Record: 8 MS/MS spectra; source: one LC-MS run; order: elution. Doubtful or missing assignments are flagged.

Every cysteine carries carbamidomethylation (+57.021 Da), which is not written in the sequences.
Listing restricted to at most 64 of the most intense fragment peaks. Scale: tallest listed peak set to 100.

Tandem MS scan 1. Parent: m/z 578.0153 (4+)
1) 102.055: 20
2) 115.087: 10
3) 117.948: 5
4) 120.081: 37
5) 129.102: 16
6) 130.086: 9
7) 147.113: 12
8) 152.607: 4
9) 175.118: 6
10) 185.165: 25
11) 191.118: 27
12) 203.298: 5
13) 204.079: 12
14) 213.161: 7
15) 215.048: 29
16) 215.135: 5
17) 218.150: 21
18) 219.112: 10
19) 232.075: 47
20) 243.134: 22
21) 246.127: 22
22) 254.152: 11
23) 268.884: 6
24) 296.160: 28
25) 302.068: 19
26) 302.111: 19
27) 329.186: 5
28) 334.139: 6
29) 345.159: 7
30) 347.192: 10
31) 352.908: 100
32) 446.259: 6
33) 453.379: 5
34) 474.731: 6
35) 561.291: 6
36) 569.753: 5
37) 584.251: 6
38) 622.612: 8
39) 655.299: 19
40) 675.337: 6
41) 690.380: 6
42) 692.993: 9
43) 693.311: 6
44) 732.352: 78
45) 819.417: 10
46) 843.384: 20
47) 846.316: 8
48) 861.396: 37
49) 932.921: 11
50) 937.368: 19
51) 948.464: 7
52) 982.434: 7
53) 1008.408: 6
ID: ACLVDDRQDTDAEEENKTAK via the M+1 peak, probability 90%
Modified residues: only the fixed ones
Calculated mass: 2307.0285 Da
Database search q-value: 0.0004
Assigned peaks: [(147.11, "y1"), (218.15, "y2"), (690.38, "y6"), (819.42, "y7"), (948.46, "y8"), (474.73, "y8++"), (655.30, "y17+++"), (692.99, "y18+++"), (232.08, "b2"), (345.16, "b3"), (129.10, "y1-H2O"), (130.09, "y1-NH3"), (204.08, "a2"), (102.06, "imm E")]

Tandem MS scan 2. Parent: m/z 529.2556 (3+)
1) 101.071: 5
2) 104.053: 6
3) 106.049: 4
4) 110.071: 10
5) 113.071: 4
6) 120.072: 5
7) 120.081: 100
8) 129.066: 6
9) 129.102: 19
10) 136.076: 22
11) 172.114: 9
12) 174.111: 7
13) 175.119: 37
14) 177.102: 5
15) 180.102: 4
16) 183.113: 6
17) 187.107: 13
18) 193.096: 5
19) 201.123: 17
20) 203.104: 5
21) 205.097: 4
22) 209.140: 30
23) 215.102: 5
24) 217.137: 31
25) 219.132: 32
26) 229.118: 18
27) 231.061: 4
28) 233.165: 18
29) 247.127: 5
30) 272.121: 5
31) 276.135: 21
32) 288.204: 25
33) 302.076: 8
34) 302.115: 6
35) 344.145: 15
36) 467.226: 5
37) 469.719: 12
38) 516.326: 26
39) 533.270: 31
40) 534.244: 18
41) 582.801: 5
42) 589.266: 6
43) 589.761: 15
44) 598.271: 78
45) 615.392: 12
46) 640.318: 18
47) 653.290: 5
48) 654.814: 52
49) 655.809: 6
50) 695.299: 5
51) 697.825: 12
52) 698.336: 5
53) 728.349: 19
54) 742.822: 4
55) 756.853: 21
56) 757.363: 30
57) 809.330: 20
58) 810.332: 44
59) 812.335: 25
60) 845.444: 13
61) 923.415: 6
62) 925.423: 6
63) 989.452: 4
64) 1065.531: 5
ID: AGFIQEERGEYER via the M+2 peak, probability 99%
Modified residues: none
Calculated mass: 1582.7376 Da
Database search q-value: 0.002
Assigned peaks: [(175.12, "y1"), (467.23, "y3"), (653.29, "y5"), (469.72, "y7++"), (534.24, "y8++"), (598.27, "y9++"), (654.81, "y10++"), (728.35, "y11++"), (756.85, "y12++"), (129.07, "b2"), (276.14, "b3"), (589.27, "y9-H2O++"), (589.76, "y9-NH3++"), (101.07, "a2"), (177.10, "int GF-CO"), (205.10, "int GF"), (120.08, "imm F"), (136.08, "imm Y")]

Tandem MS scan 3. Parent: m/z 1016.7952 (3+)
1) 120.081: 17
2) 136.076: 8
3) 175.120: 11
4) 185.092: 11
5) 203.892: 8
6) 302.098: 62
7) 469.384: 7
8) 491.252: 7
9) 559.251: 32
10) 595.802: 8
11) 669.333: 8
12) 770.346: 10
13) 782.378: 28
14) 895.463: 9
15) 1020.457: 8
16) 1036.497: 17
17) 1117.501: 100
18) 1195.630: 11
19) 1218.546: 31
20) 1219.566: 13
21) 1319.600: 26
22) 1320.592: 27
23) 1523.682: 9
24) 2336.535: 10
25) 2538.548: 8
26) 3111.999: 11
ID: KATSYQEEVNSSEAGFTTPSYDMFTTR via the M+1 peak, probability 90%
Modified residues: none
Calculated mass: 3046.3502 Da
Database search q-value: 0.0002
Assigned peaks: [(175.12, "y1"), (770.35, "y6"), (1020.46, "y8"), (1117.50, "y9"), (559.25, "y9++"), (1218.55, "y10"), (1319.60, "y11"), (1523.68, "y13"), (1036.50, "b9"), (1219.57, "b11-H2O"), (185.09, "int PS"), (120.08, "imm F"), (136.08, "imm Y")]

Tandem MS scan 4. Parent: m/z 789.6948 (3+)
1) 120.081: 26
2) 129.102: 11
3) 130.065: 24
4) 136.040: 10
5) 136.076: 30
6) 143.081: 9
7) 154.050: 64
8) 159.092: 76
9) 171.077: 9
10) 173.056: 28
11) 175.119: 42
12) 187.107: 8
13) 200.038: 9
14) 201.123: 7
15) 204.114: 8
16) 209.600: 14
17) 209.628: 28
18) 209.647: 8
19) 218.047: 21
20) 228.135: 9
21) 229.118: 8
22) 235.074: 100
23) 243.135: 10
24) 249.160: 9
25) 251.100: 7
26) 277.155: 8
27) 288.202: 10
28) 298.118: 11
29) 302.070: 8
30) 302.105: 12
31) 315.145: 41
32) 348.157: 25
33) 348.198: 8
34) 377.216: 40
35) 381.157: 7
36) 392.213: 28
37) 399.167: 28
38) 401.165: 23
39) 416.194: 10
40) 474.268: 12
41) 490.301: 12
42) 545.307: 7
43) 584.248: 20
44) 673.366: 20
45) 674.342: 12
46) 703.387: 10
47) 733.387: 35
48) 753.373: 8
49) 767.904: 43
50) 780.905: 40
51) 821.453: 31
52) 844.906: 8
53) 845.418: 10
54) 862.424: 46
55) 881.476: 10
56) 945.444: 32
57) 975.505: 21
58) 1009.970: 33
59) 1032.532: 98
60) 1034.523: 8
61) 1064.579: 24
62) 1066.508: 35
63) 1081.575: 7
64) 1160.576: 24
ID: SM(ox)IESNSFEDESIKDFVTGSK via the M+1 peak, probability 90%
Modified residues: oxidation on M2
Calculated mass: 2365.0631 Da
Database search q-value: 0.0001
Assigned peaks: [(392.21, "y4"), (753.37, "y7"), (881.48, "y8"), (1081.58, "y10"), (844.91, "y15++"), (945.44, "y17++"), (1009.97, "y18++"), (1066.51, "y19++"), (235.07, "b2"), (348.16, "b3"), (129.10, "y1-H2O"), (1064.58, "y10-NH3"), (171.08, "b2-CH4SO"), (120.08, "imm F")]

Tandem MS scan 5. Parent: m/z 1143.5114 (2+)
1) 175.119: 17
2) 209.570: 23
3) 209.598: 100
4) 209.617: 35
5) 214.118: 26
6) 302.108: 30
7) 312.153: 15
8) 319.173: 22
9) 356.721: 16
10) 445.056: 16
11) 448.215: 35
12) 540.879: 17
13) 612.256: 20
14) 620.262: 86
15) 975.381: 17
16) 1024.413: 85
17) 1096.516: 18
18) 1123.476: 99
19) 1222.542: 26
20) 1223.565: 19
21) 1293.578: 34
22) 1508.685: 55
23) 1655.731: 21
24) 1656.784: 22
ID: ESLGNEFGSAAVVCMIGDEGSR via the M+1 peak, probability 90%
Modified residues: only the fixed ones
Calculated mass: 2284.0100 Da
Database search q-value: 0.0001
Assigned peaks: [(175.12, "y1"), (319.17, "y3"), (448.22, "y4"), (620.26, "y6"), (1024.41, "y9"), (1123.48, "y10"), (1222.54, "y11"), (1293.58, "y12"), (1508.69, "y15"), (1655.73, "y16"), (312.15, "b3-H2O"), (612.26, "b6-H2O")]

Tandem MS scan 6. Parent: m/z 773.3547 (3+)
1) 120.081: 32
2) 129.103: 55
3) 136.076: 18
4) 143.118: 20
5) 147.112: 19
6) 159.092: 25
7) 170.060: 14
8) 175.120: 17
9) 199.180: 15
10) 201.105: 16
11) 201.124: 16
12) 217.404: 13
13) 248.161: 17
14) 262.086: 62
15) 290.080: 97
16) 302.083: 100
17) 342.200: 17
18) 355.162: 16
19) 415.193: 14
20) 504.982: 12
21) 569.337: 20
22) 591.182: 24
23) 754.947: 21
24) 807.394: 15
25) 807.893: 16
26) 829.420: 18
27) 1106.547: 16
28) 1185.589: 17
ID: CEWDILSNGGPMQEMAHITK via the M+1 peak, probability 85%
Modified residues: only the fixed ones
Calculated mass: 2316.0337 Da
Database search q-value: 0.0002
Assigned peaks: [(147.11, "y1"), (248.16, "y2"), (569.34, "y5"), (829.42, "y7"), (1185.59, "y10"), (807.39, "y15++"), (290.08, "b2"), (591.18, "b4"), (129.10, "y1-H2O"), (262.09, "a2"), (201.12, "int LS"), (342.20, "int DIL"), (415.19, "int WDI"), (159.09, "imm W"), (807.89, "y15++ iso1")]

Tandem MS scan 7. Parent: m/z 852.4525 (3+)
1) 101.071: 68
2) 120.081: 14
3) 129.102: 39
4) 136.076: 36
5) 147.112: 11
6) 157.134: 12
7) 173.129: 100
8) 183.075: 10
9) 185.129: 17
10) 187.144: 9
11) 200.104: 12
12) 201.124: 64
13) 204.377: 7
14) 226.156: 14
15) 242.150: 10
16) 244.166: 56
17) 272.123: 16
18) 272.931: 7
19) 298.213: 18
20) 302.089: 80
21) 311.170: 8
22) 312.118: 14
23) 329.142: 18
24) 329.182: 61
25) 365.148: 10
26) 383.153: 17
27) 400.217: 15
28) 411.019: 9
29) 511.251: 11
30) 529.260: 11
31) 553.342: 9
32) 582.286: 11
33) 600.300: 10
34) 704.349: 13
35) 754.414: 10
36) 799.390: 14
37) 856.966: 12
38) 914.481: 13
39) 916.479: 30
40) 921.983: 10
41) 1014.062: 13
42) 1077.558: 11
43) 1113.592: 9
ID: SLQAEAIEGGELEAIKPLPW(ox)YPK, probability 40%
Assigned peaks: [(147.11, "y1"), (244.17, "y2"), (916.48, "y7"), (921.98, "y16++"), (1014.06, "y18++"), (201.12, "b2"), (329.18, "b3"), (400.22, "b4"), (529.26, "b5"), (600.30, "b6"), (129.10, "y1-H2O"), (226.16, "y2-H2O"), (311.17, "b3-H2O"), (511.25, "b5-H2O"), (582.29, "b6-H2O"), (173.13, "a2"), (157.13, "int AI-CO"), (185.13, "int AI"), (200.10, "int QA"), (242.15, "int LQ"), (272.12, "int AEA"), (329.14, "int QAE"), (101.07, "imm Q"), (136.08, "imm Y")]

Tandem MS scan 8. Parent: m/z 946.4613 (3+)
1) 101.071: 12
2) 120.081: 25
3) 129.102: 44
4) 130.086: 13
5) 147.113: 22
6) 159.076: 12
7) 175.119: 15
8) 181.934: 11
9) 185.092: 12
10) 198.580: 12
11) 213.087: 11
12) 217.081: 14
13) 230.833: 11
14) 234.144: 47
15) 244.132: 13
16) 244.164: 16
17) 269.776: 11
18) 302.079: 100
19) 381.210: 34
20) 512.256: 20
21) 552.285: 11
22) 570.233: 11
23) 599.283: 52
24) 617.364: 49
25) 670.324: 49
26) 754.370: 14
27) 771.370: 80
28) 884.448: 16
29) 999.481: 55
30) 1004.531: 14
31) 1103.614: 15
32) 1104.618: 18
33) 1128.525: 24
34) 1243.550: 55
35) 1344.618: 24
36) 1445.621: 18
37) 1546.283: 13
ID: DKFLIQSTAVSAETTDEDITASMFSK via the M+2 peak, probability 99%
Modified residues: none
Calculated mass: 2834.3532 Da
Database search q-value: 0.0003
Assigned peaks: [(147.11, "y1"), (234.14, "y2"), (381.21, "y3"), (512.26, "y4"), (599.28, "y5"), (670.32, "y6"), (771.37, "y7"), (884.45, "y8"), (999.48, "y9"), (1128.53, "y10"), (1243.55, "y11"), (1344.62, "y12"), (1445.62, "y13"), (244.13, "b2"), (617.36, "b5"), (1004.53, "b9"), (1103.61, "b10"), (129.10, "y1-H2O"), (130.09, "y1-NH3"), (159.08, "int SA"), (217.08, "int TD"), (101.07, "imm Q"), (120.08, "imm F"), (1104.62, "b10 iso1")]

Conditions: This sample is of Arabidopsis thaliana origin. Atlas of the proteome and phosphoproteome of 30 tissues of Arabidopsis thaliana Col-0, with protein complex profiling by size-exclusion chromatography in leaf, flower and root, and a seed protein chase experiment with cycloheximide or MG132 over 8 to 24 h. Each sample was deeply fractionated offline, so runs are fractions of samples. Tissues homogenized, trypsin digested; full proteome fractionated by hydrophilic strong anion exchange (24 fractions), phosphopeptides IMAC-enriched and basic RP fractionated; native SEC (Superose 6, 80 fractions); DDA on Q Exactive HF. Sample conditions: strain: Columbia-0; genotype: wild type. Peptides were produced with trypsin as the protease. MS/MS on Q Exactive HF, fragmentation by HCD.